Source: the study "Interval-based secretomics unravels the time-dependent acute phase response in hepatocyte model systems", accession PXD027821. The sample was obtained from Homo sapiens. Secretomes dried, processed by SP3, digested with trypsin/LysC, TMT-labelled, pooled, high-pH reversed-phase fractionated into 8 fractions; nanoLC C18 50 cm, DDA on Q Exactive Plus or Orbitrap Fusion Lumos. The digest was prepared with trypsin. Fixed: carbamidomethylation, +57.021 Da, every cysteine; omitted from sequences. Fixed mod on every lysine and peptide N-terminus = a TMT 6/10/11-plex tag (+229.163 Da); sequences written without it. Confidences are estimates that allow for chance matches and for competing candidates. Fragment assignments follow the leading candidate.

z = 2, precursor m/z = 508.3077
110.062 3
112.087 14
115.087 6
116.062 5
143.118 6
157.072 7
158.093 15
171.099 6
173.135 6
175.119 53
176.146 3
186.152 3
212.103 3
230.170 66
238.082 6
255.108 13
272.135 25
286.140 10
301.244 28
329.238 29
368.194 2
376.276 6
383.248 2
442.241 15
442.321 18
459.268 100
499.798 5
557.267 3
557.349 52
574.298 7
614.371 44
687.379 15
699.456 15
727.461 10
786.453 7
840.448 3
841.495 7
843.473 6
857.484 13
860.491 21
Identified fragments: y1 +R at 175.119 | y4 +GLN at 459.268 | y5 +D at 574.298 | y6 +L at 687.379 | b1 +V at 329.238 | b2 +L at 442.321 | b3 +D at 557.349 | b4 +G at 614.371 | b5 +L at 727.461 | b6 +N at 841.495 | y1-NH3 at 158.093 | y2-NH3 at 272.135 | y4-NH3 at 442.241 | y5-NH3 at 557.267 | a1 at 301.244 | a5 at 699.456 | p-NH3^2 at 499.798 | int. LDG at 286.140 | R-NH3 immonium at 112.087 | whole tag at 230.170
Best hit: VLDGLNR
Posterior probability: 99%
Modifications: only the fixed ones
Elemental formula: C41[13C]4H79N12[15N]O13
Calculated mass: 1014.6025 Da
Precursor mass error: -1.6 ppm
Share of listed intensity explained: 81%
Bond coverage: 6 of 6
Protein match: Aldo-keto reductase family 1 member C4 (AKR1C4, P17516)
Order taken from the database: none